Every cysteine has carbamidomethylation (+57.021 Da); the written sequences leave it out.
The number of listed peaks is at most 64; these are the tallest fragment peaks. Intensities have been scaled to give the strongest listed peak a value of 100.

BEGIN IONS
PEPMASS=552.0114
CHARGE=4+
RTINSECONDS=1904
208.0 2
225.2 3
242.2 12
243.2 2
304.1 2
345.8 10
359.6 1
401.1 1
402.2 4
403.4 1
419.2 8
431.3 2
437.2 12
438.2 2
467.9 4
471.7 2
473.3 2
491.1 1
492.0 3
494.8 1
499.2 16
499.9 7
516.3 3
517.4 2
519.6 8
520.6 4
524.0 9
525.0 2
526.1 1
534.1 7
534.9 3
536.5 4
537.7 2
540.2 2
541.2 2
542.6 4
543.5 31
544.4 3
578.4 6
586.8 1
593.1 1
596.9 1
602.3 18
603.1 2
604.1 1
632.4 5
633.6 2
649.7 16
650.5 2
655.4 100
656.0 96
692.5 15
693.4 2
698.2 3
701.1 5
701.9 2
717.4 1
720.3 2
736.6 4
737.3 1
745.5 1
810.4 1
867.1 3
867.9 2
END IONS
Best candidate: LQCANFAHGVAACDGSDKQR
Reliability: confident
Modifications: only the fixed ones; Molecular formula: C89H141N31O31S2; Share of listed intensity explained: 33%; Bonds covered: 6 of 19; Observed mass: 2204.016 Da
Assigned peaks:
| m/z | ion |
|---|---|
| 655.4 | y18+++ |
| 602.3 | y17+++ |
| 242.2 | b2 |
| 345.8 | y6++ |
| 632.4 | y12++ |
| 736.6 | y14++ |
| 402.2 | b3 |
| 225.2 | b2-NH3 |
| 867.1 | y16++ |

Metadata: Sample details: organism: Azotobacter chroococcum; strain: NCIMB 8003; material: cells. Digestion enzyme: trypsin. Mass spectrometer Orbitrap Fusion, fragmentation CID. Fragment m/z values are accurate only to about 0.5.